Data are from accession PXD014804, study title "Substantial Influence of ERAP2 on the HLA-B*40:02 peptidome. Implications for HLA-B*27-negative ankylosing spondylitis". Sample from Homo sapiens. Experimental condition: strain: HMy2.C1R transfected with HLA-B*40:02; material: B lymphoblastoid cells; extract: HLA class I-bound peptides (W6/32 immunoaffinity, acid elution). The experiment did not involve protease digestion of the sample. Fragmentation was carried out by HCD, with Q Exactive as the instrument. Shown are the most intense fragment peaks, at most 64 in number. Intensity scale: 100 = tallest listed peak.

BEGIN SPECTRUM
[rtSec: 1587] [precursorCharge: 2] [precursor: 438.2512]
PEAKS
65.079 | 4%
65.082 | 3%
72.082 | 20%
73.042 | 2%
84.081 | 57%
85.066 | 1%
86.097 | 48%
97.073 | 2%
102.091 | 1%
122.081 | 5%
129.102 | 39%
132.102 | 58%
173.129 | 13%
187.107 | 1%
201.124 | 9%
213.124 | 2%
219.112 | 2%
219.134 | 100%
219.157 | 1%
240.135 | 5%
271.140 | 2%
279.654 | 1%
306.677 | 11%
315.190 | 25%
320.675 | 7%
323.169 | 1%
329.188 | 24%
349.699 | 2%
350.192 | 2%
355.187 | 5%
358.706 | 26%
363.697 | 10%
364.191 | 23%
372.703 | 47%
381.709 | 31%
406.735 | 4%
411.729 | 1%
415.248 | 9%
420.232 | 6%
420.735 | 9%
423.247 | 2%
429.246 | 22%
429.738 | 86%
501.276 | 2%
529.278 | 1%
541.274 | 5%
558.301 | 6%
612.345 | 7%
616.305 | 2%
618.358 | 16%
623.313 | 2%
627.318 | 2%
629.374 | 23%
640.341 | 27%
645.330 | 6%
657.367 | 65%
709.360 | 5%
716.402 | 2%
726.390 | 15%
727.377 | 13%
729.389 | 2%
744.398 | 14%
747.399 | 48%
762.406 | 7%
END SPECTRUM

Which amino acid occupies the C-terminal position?
Leucine or isoleucine, written L/I.

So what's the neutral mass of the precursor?
874.488 Da = 2 × (m/z − 1.00728).

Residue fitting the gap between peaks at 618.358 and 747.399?
The observed gap, 129.041, agrees with the residue mass of glutamate (E), 129.043.

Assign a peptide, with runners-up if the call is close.
KERSGVSL (99%)

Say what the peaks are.
72.08  immonium V
84.08  immonium K-NH3
86.10  immonium L/I
132.10  y1
187.11  int(VS)
201.12  y2-H2O
219.13  y2
240.14  b2-H2O
271.14  b5-NH3++
279.65  b5++
320.68  b6-NH3++
329.19  b6++
363.70  b7-H2O++
364.19  b7-NH3++
372.70  b7++
429.25  precursor-H2O++
429.74  precursor-NH3++
501.28  b4
541.27  b5-NH3
558.30  b5
618.36  y6
629.37  a6
640.34  b6-NH3
657.37  b6
716.40  a7
726.39  b7-H2O
727.38  b7-NH3
729.39  y7-H2O
744.40  b7
747.40  y7